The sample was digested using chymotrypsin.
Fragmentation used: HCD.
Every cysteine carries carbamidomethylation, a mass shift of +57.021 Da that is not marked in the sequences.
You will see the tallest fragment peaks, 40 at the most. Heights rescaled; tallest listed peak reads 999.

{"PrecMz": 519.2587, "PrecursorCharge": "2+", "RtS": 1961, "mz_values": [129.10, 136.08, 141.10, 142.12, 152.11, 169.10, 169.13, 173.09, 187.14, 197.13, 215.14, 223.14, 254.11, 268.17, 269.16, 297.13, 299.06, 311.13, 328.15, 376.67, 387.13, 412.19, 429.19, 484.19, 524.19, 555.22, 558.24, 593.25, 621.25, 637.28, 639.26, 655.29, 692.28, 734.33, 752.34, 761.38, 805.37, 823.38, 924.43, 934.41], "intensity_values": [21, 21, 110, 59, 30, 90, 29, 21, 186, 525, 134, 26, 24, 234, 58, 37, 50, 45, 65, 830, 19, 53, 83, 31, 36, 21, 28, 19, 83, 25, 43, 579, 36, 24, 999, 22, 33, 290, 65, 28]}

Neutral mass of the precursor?
1036.503 Da, found by subtracting 1.00728 from the m/z and multiplying the difference by 2.

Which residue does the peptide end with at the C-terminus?
L/I, that is, leucine or isoleucine.

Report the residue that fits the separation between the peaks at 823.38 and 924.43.
The spacing comes out at 101.05. That corresponds to threonine (T), residue mass 101.05.

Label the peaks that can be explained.
752.34 y6 | 376.67 y6++ | 655.29 y5 | 197.13 b2-H2O | 823.38 y7 | 268.17 b3-H2O | 187.14 a2 | 215.14 b2 | 141.10 internal AP-CO | 169.10 internal AP | 429.19 y3 | 621.25 internal PPECH | 328.15 y5++ | 924.43 y8 | 269.16 y2 | 412.19 y7++ | 524.19 internal PECH | 805.37 y7-H2O | 484.19 internal PPEC | 558.24 y4 | 637.28 y5-H2O | 734.33 y6-H2O | 173.09 internal TA | 387.13 internal PEC

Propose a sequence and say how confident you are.
LTAPPECHL
Est. probability: 99%
Lower-ranked matches: n/a

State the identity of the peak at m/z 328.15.
That peak, m/z 328.15, is y5++: the last 5 residues (PECHL), charge 2+.

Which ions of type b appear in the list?
b2.

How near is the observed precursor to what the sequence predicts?
Referenced to the computed m/z of 519.2579, the error is +1.6 ppm.